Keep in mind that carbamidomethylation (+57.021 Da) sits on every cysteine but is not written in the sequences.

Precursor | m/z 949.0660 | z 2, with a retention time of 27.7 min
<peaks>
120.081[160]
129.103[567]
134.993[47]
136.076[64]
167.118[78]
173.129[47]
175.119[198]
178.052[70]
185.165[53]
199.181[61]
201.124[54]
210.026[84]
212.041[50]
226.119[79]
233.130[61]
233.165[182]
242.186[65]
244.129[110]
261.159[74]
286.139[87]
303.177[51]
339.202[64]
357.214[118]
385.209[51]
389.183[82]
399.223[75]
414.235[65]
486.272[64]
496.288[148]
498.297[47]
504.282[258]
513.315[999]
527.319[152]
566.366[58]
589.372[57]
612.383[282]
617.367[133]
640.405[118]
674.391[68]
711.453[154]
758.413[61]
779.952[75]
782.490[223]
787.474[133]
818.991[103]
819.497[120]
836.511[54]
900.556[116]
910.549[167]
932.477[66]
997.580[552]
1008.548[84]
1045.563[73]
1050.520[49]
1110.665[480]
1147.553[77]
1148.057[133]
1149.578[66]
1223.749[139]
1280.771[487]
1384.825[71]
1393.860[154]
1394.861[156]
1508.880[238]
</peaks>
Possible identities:
  FLKDLGLLSQAVVPLQR (confidence 0.99)
Monoisotopic mass: 1896.1197 Da | Mass error: -1.2 ppm | Bond coverage: 14 of 16 | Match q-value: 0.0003 | Species: Mus musculus | Neutral mass: 1896.117 Da
Peak identities:
- immonium F, 120.081
- int. LS-CO, 173.129
- y1, 175.119
- int. LS, 201.124
- a2, 233.165
- int. LK, 242.186
- int. KD, 244.129
- b2, 261.159
- int. DLG, 286.139
- y2, 303.177
- int. PLQ, 339.202
- int. LKD, 357.214
- int. DLGL, 399.223
- int. KDLG, 414.235
- b4-H2O, 486.272
- y4-NH3, 496.288
- b4, 504.282
- y4, 513.315
- a5, 589.372
- y5, 612.383
- b5, 617.367
- b6, 674.391
- y6, 711.453
- y7, 782.490
- b7, 787.474
- y15(2+), 818.991
- y15(2+) isotope, 819.497
- b8, 900.556
- y8, 910.549
- y9, 997.580
- y10, 1110.665
- y11, 1223.749
- y12, 1280.771
- b13, 1384.825
- y13, 1393.860
- y13 isotope, 1394.861
- y14, 1508.880

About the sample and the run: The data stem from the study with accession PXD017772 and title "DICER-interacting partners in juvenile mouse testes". Source species: Mus musculus. Experimental condition: material: testis lysate; time: 17-18 days postpartum; treatment: anti-DICER immunoprecipitation; extract: immunoprecipitate, on-bead trypsin digest. Protease used: trypsin. Acquired on Q Exactive HF-X with HCD.